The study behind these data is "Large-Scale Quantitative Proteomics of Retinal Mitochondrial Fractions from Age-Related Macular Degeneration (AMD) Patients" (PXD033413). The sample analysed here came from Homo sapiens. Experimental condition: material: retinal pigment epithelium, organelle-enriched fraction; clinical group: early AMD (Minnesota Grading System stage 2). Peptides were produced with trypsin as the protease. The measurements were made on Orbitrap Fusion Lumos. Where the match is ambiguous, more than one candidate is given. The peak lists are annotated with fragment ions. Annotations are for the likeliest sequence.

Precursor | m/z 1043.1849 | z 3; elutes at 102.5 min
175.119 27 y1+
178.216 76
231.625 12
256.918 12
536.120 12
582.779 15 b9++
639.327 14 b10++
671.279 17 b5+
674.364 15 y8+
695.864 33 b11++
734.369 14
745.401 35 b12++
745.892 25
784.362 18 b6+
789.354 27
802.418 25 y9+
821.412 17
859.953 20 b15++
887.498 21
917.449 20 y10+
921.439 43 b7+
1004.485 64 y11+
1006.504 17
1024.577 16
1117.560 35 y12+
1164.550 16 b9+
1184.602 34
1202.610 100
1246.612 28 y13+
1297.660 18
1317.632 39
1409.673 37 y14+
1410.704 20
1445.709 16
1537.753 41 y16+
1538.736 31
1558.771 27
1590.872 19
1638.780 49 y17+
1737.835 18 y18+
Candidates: {"C[Pyro-carbamidomethyl]LREEIHKDLLVTGAYEISDQSGGAGGLR": 0.70}
Neutral mass: 3126.533 Da